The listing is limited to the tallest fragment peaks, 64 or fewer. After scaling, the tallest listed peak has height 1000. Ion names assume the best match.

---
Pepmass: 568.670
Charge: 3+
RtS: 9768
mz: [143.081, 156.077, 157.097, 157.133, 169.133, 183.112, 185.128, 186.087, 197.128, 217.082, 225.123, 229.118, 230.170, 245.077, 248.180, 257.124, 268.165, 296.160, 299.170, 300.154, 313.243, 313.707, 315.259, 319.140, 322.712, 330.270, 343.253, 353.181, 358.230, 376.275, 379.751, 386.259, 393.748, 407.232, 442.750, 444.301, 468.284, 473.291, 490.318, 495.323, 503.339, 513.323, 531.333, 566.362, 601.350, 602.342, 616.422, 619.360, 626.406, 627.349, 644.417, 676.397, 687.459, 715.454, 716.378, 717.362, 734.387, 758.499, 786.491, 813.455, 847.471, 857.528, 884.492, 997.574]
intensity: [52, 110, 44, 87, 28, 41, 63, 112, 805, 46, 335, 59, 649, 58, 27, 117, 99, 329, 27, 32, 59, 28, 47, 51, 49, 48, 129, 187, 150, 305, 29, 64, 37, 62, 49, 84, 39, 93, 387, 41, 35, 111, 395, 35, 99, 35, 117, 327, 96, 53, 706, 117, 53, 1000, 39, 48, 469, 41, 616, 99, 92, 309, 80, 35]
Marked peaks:
715.45	b5
644.42	b4
230.17	intact tag
786.49	b6
734.39	y4
531.33	b3
490.32	y2
619.36	y3
857.53	b7
376.28	y1
343.25	b1
616.42	a4
513.32	b3-H2O
601.35	y3-H2O
626.41	b4-H2O
473.29	y2-NH3
847.47	y5
157.13	internal LA-CO
444.30	b2
185.13	internal LA
229.12	internal LD
245.08	internal DE
687.46	a5
143.08	internal AA
717.36	y4-NH3
315.26	a1
217.08	internal DE-CO
758.50	a6
716.38	y4-H2O
503.34	a3
300.15	internal ALD
Possible sequences:
1. [+229.1629]-LTSLAAALDENK[+229.1629] (confidence 0.99)
Elemental formula: C69[13C]8H132N16[15N]2O24 | Calculated monoisotopic mass: 1702.9871 Da | Bonds covered: 11 of 11 | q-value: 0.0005 | Protein match: Mitochondrial proton/calcium exchanger protein (LETM1, O95202) | Taxon: Homo sapiens | Measured neutral mass: 1702.988 Da | Residues whose order the peaks leave open: none

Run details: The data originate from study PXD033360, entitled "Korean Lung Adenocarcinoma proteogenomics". The sample analysed here came from Homo sapiens. Sample details: material: lung tissue; clinical group: never-smoker lung adenocarcinoma without EGFR or ALK alteration; extract: tryptic peptides, high-pH reversed-phase fraction, global proteome; fraction: 12. Enzymatic digestion was performed using trypsin. Spectra were acquired by HCD fragmentation; the instrument was Q Exactive.